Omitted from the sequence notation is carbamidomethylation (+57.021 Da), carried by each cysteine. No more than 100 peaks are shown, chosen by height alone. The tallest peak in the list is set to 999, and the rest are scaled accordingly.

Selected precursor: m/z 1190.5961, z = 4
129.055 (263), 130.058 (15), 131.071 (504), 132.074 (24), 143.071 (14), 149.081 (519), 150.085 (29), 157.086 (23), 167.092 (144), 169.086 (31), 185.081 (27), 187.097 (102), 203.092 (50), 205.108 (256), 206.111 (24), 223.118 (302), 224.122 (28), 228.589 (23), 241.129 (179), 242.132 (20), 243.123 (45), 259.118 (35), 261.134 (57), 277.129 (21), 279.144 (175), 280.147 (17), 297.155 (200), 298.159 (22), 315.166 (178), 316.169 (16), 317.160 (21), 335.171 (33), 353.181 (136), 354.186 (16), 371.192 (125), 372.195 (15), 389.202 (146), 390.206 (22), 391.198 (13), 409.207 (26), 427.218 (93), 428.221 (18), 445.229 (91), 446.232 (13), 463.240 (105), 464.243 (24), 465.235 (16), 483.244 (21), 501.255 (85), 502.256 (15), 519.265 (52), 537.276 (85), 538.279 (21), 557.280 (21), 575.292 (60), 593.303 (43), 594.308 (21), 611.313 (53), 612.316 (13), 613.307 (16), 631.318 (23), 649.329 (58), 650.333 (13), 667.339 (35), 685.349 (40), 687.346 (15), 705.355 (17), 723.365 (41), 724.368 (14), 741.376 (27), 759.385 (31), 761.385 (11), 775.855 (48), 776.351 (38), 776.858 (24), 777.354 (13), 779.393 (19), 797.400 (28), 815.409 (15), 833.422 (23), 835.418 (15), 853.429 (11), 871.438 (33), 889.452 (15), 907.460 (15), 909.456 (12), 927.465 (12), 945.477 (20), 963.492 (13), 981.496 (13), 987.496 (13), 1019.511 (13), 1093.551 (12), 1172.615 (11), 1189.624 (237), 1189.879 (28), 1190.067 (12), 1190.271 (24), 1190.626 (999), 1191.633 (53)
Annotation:
927.465  y(7)
833.422  y(13)^2
889.452  b(8)
909.456  y(7)-18
871.438  b(8)-18
Plausible peptides:
- FLDALELSQSPMLLELM(+15.99)TEVLCREQQHVMEELFQSSFRR with an M+3 precursor | 30%
- FLDALELSQSPM(+15.99)LLELMTEVLCREQQHVMEELFQSSFRR with an M+3 precursor | 20%
- FLDALELSQSPMLLELMTEVLCREQQHVM(+15.99)EELFQSSFRR with an M+3 precursor | 10%
The fragments leave the site open.
Measured neutral mass: 4758.355 Da (M+3 peak)

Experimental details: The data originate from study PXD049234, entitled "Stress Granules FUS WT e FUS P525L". Sample species: Homo sapiens. Experimental condition: material: stress granule immunoprecipitate; treatment: beads only control; stress: sodium arsenite 0.5 mM. Enzyme: trypsin. Mass spectrometer Orbitrap Exploris 480, fragmentation HCD.